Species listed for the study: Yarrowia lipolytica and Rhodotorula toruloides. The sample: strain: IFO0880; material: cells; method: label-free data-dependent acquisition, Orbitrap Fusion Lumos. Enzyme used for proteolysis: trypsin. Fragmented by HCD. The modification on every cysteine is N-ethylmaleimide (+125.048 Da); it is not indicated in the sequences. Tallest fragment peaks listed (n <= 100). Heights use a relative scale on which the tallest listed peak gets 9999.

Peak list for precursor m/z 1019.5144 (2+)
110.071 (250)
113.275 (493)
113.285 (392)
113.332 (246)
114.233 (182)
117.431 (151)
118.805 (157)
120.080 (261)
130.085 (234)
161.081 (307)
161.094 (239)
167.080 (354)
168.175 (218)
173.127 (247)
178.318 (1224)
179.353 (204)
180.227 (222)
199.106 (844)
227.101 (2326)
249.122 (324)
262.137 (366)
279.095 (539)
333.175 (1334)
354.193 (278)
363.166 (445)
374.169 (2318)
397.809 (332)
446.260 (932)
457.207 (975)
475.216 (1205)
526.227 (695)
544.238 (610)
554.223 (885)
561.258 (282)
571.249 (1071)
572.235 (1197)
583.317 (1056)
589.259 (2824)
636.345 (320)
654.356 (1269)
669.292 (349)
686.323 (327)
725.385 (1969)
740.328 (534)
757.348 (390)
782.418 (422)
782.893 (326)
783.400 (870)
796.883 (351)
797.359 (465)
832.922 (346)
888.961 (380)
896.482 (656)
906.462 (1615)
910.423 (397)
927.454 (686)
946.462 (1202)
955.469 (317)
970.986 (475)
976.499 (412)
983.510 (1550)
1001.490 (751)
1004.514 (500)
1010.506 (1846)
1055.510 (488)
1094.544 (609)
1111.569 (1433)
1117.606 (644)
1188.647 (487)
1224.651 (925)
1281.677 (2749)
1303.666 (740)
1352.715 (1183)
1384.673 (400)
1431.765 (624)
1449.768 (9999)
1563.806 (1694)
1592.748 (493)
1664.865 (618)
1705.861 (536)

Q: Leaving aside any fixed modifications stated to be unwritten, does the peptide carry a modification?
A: No, there is none to report.

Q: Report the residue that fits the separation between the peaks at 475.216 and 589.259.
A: That is a gap of 114.043, so it matches asparagine (N) (residue mass 114.043).

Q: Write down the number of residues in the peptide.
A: The peptide has 19 residues.

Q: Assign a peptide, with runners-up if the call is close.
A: {"PEFTNPAGLQSLEAHLADK": "99%"}

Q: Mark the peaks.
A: [(262.137, "y2+"), (333.175, "y3+"), (446.260, "y4+"), (583.317, "y5+"), (654.356, "y6+"), (783.400, "y7+"), (896.482, "y8+"), (983.510, "y9+"), (1111.569, "y10+"), (1224.651, "y11+"), (1281.677, "y12+"), (1352.715, "y13+"), (1449.768, "y14+"), (725.385, "y14++"), (1563.806, "y15+"), (782.418, "y15++"), (1664.865, "y16+"), (832.922, "y16++"), (906.462, "y17++"), (970.986, "y18++"), (227.101, "b2+"), (374.169, "b3+"), (475.216, "b4+"), (589.259, "b5+"), (757.348, "b7+"), (927.454, "b9+"), (1055.510, "b10+"), (1384.673, "b13+"), (1592.748, "b15+"), (796.883, "b15++"), (1705.861, "b16+"), (946.462, "b18++"), (130.085, "y1-NH3+"), (636.345, "y6-H2O+"), (1094.544, "y10-NH3+"), (1431.765, "y14-H2O+"), (457.207, "b4-H2O+"), (571.249, "b5-H2O+"), (572.235, "b5-NH3+"), (669.292, "b6-NH3+"), (740.328, "b7-NH3+"), (910.423, "b9-NH3+"), (199.106, "a2+"), (1010.506, "precursor-H2O++"), (249.122, "FT internal"), (363.166, "FTN internal"), (110.071, "imm. H"), (120.080, "imm. F")]

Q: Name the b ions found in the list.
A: b2, b3, b4, b5, b7, b9, b10, b13, b15, b16 and b18.

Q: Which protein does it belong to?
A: Elongation factor 1-beta (Rt10032_c10g4307, A0A511KIT1, Rhodotorula toruloides), residues 4 to 22 (other genes whose proteins hold it: 2).

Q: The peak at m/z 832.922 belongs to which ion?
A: Ion: y16++. m/z: 832.922. Corresponds to the last 16 residues (TNPAGLQSLEAHLADK), charge 2+.

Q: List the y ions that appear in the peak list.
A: y2, y3, y4, y5, y6, y7, y8, y9, y10, y11, y12, y13, y14, y15, y16, y17 and y18.